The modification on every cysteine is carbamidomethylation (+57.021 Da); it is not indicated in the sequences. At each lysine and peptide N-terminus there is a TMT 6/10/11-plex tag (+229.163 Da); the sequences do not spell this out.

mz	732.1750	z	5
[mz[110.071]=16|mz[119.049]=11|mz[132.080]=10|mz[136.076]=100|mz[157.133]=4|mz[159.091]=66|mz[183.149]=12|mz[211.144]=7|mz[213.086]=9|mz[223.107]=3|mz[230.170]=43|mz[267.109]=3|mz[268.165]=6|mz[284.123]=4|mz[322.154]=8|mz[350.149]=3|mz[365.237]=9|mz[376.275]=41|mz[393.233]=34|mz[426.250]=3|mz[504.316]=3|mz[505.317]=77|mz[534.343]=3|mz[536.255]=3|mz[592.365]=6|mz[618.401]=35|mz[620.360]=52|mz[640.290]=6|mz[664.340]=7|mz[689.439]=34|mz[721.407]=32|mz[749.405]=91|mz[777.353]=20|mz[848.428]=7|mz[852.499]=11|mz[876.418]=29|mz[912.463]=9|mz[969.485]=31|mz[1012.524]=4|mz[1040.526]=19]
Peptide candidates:
1. YLNEYGAPDAGGLEHVPLGWSYWYALEK, probability 90%
Mods: only the fixed ones
Formula: C168[13C]8H248N36[15N]2O47
Theoretical neutral mass: 3655.8393 Da
Bond coverage: 11 of 27
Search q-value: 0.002
Protein's organism: Homo sapiens
Neutral mass: 3655.839 Da
Order not shown by the fragments: L2-N3, P8-W23
Peak annotations: imm H (110.071); imm Y (136.076); imm W (159.091); int PL-CO (183.149); int PL (211.144); int PD (213.086); intact tag (230.170); int EH (267.109); int PLG (268.165); int APD (284.123); int YW-CO (322.154); int YW (350.149); a1 (365.237); y1 (376.275); b1 (393.233); y2 (505.317); a3 (592.365); y3 (618.401); b3 (620.360); y4 (689.439); a4 (721.407); b4 (749.405); y5 (852.499); b5 (912.463); b6 (969.485); a7 (1012.524); b7 (1040.526)

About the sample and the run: Taxon: Homo sapiens. Experimental condition: strain: hiPSC-derived retinal pigment epithelium (from IMR-90 fibroblast iPSCs); material: cells. Digestion enzyme: trypsin. The mass spectrometer used for acquisition was Q Exactive. Multiply charged fragments may be listed at their singly charged m/z, since the data were charge-deconvoluted.